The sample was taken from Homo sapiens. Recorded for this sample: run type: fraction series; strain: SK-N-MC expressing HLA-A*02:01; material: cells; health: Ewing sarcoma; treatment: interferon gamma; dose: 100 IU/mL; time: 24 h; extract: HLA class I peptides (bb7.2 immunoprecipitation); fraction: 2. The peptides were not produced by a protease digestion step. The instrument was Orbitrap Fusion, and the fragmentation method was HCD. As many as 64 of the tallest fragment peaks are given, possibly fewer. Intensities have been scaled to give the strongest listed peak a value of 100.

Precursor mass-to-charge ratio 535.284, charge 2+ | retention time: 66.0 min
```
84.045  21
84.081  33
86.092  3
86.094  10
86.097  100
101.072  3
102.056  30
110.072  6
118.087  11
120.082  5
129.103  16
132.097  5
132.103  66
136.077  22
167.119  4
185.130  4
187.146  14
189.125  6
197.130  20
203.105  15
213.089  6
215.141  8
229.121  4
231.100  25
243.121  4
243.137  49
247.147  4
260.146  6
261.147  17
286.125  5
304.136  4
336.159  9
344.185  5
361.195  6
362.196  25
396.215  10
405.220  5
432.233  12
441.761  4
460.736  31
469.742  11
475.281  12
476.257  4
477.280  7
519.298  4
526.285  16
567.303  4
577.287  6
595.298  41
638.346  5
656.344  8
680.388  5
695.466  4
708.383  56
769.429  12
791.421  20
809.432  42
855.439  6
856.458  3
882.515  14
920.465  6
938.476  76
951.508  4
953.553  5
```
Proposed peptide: KMTAYITEL - 0.99
Modifications: none; Molecular formula: C48H80N10O15S; Calculated monoisotopic mass: 1068.5525 Da; Share of listed intensity explained: 85%; Cleavages seen: 7 of 8; Taxon: Homo sapiens; Neutral mass: 1068.553 Da
Peak identities: 84.05: imm(E-H2O) | 84.08: imm(K-NH3) | 86.10: imm(L/I) | 102.06: imm(E) | 132.10: y1 | 136.08: imm(Y) | 187.15: IT-CO internal | 197.13: IT-H2O internal | 203.11: TE-CO internal | 213.09: TE-H2O internal | 215.14: IT internal | 231.10: TE internal | 243.12: b2-NH3 | 243.14: y2-H2O | 260.15: b2 | 261.15: y2 | 286.13: MTA-H2O internal | 304.14: MTA internal | 336.16: TAY internal | 344.19: y3-H2O | 361.20: b3 | 362.20: y3 | 396.22: b7-H2O²⁺ | 405.22: b7²⁺ | 432.23: b4 | 460.74: b8-H2O²⁺ | 469.74: b8²⁺ | 475.28: y4 | 526.29: p-H2O²⁺ | 567.30: a5 | 577.29: b5-H2O | 595.30: b5 | 638.35: y5 | 680.39: a6 | 708.38: b6 | 791.42: b7-H2O | 809.43: b7 | 920.47: b8-H2O | 938.48: b8
Probable second peptide in the scan: RLQEELIAV, charge 2, m/z 535.81; its peaks: 118.09: y1 | 189.13: y2 | 656.34: b5 | 769.43: b6 | 882.52: b7 | 953.55: b8